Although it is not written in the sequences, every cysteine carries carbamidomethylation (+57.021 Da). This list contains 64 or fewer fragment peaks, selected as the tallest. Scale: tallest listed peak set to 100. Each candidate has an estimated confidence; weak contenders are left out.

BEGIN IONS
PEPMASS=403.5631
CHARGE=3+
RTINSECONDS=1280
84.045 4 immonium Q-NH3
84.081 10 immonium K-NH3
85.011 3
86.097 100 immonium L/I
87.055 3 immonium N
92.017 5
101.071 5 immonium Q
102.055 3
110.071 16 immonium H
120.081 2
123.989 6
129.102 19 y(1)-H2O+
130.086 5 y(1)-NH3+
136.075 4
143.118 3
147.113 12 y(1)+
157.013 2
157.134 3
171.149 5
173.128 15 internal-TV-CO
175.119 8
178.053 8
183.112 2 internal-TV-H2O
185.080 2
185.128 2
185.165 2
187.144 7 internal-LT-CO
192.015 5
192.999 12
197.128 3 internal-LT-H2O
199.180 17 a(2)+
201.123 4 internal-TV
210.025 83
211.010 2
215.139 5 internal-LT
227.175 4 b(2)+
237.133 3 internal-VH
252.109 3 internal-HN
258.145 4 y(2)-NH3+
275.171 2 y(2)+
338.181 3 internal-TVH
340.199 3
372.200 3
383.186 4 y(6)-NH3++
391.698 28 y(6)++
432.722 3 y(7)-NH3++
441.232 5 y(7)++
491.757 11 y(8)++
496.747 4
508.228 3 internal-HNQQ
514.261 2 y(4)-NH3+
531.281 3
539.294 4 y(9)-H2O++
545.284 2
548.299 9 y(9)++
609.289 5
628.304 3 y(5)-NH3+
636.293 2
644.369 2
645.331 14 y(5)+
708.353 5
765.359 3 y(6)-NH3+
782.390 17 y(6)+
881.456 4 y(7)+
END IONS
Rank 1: ILTVHNQQQK
ID confidence: almost certain
Close rivals: none found
Theoretical neutral mass: 1207.6673 Da | Mass error: +0.1 ppm | Bonds covered: 7 of 9 | Stretches of unproven order: N6-Q8

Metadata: Metaproteomics of free-living bacterioplankton (0.2–3 µm) during a North Sea spring phytoplankton bloom, sampled at 7 am and 9 pm on three consecutive days to resolve semi-diurnal changes, plus single morning samples six days before and four days after to capture longer-term changes. Each filter was analysed in replicate by gel fractionation LC-MS/MS. Digestion protease: trypsin. The fragmentation method was HCD, and the measurements were made on Q Exactive.